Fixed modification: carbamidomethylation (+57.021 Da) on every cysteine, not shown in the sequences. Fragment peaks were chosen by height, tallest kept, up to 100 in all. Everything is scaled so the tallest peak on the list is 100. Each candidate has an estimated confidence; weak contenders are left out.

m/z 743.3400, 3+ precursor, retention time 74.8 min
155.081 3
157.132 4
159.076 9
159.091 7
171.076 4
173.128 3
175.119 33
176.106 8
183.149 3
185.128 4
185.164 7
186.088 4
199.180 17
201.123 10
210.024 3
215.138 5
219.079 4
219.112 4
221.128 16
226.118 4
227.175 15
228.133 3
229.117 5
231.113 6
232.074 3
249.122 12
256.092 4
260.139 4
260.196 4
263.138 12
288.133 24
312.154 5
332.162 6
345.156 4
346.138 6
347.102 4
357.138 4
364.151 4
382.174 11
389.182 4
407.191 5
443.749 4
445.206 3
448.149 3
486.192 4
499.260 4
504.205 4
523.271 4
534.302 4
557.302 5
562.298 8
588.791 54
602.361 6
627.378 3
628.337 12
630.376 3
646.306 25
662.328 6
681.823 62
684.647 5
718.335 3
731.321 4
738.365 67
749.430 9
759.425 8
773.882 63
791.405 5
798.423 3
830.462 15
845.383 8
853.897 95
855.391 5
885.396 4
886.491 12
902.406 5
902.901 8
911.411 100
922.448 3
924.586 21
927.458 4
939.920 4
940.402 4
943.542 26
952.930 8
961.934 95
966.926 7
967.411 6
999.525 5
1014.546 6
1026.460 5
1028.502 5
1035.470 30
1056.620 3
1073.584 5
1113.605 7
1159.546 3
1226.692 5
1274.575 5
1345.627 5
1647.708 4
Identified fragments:
175.119  y1 +R
523.271  y8++
588.791  y9++ +M
646.306  y10++ +N[Deamidated]
681.823  y11++ +A
738.365  y12++ +L
773.882  y13++ +A
853.897  y14++ +C
911.411  y15++ +D
961.934  y16++ +T
1035.470  y17++ +F
159.076  b2 +GT
407.191  b4 +FT
798.423  y6-NH3
927.458  y7-NH3
1028.502  y8-NH3
1159.546  y9-NH3
1274.575  y10-NH3
845.383  y14-NH3++
902.406  y15-H2O++
902.901  y15-NH3++
952.930  y16-H2O++
1026.460  y17-H2O++
288.133  b3-H2O
389.182  b4-H2O
504.205  b5-H2O
157.132  internal-AL-CO
185.128  internal-AL
221.128  internal-TF-CO
231.113  internal-TF-H2O
232.074  internal-CA
249.122  internal-TF
345.156  internal-CAL
346.138  internal-FTD-H2O
347.102  internal-DCA
364.151  internal-FTD
448.149  internal-TDCA
Sequences that fit: {"GTFTDCALAN[Deamidated]MTEQIRQDR": "99%"}
Modifications: deamidation on N10; Theoretical neutral mass: 2226.9998 Da; Share of listed intensity explained: 67%; Protein's organism: Homo sapiens; Measured neutral mass: 2226.998 Da

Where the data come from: Sample source (organism): Homo sapiens. Recorded for this sample: material: lung tissue; clinical group: adjacent non-malignant lung tissue; method: nanoLC-MS/MS, Q Exactive Plus, data-dependent, label-free. The proteins were cleaved with trypsin. Fragmentation = HCD.